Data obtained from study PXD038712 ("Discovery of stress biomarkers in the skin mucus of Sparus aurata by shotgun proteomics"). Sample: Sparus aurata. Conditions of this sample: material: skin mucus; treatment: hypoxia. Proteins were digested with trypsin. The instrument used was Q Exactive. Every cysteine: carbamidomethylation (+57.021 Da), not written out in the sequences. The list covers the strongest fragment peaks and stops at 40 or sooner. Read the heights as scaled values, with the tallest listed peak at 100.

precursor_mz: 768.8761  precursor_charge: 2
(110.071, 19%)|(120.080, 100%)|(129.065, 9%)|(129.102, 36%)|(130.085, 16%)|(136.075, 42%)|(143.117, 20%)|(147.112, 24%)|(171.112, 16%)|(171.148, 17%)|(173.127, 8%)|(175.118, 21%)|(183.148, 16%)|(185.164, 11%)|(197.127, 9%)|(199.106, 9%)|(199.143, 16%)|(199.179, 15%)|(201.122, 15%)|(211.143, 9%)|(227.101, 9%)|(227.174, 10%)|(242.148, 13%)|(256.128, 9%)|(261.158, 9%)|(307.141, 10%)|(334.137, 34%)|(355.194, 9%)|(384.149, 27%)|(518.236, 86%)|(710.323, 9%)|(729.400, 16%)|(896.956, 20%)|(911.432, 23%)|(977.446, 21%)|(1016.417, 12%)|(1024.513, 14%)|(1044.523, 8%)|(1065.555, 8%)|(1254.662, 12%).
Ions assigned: 147.112 is y1, 307.141 is y2, 518.236 is y4, 977.446 is y9, 334.137 is b3, 129.102 is y1-H2O, 130.085 is y1-NH3, 120.080 is imm(F)
What it could be:
  ADFLLGMATVPNCK	90%
Modified residues: only the fixed ones
Chemical formula: C67H109N17O20S2
Calculated monoisotopic mass: 1535.7476 Da
Precursor error: -6.5 ppm
Share of listed intensity explained: 41%
From protein: Caspase-8 (casp8, A0A671TXT9)
Stretches of unproven order: A1-F3, G6-V10, P11-N12